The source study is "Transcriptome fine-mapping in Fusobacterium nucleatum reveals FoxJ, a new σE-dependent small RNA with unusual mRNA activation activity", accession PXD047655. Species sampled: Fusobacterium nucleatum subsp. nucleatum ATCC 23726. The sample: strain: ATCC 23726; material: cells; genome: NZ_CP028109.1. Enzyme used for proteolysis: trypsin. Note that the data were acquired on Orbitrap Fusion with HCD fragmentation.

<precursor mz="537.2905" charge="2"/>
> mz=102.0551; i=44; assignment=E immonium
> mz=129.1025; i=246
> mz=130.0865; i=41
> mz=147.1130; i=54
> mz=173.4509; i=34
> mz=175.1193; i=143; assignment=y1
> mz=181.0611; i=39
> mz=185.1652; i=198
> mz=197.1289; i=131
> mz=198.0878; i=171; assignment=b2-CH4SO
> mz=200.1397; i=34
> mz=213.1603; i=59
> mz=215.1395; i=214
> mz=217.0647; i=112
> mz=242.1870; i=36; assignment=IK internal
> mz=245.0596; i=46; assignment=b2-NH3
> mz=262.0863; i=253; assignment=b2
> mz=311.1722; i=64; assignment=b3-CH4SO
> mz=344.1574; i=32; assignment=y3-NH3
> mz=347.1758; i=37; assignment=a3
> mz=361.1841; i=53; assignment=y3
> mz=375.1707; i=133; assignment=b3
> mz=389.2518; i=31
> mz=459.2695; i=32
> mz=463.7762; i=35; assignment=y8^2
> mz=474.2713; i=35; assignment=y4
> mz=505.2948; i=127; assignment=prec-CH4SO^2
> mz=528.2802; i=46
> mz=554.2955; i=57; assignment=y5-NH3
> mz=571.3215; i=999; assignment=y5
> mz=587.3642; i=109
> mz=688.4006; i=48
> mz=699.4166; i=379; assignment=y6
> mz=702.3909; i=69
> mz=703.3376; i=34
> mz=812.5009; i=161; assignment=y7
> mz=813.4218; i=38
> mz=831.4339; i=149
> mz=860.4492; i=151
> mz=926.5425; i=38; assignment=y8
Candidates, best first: {"M[Oxidation]NIKPIGER": "99%"}
PTMs: oxidation on M1 | Molecular formula: C45H80N14O14S | Calculated mass: 1072.5699 Da | Precursor error: -3.2 ppm | Matched intensity: 60% | Bond coverage: 7 of 8 | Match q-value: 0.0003 | Protein: Co-chaperonin GroES (groES, Q8R5X6) | Location: 1-9 | Order not shown by the fragments: G7-E8